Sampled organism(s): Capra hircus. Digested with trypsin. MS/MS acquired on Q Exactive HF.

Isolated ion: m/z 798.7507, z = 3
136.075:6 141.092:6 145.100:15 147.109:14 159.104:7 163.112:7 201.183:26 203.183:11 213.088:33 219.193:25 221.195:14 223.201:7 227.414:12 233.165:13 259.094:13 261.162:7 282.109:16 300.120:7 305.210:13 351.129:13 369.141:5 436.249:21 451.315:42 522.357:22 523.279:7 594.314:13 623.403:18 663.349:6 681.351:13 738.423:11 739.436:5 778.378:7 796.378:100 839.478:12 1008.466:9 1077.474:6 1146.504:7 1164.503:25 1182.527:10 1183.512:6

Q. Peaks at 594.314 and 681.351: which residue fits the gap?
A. The step is 87.037; serine (S) has residue mass 87.032 and matches it.

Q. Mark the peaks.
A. b5 (796.378), y1 (451.315), internal DP (213.088), b9-H2O (1164.503), y2 (522.357), b1 (436.249), y3 (623.403), internal SDP-H2O (282.109), b3 (594.314), b4 (681.351), whole tag (305.210), y5 (839.478), y4 (738.423), b9 (1182.527), b7 (1008.466), b2 (523.279), internal SDP (300.120), b5-H2O (778.378), b8-H2O (1077.474), b4-H2O (663.349)

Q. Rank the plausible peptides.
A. (+304.21)-MSASDPN(+0.98)SSIFLTDTAK(+304.21)
Match confidence: 90%
Other possibilities: (+304.21)-MSASDPNSSIFLTDTAK(+304.21) with an M+1 precursor - 5%
Either deamidation, or the instrument picked a heavier isotope.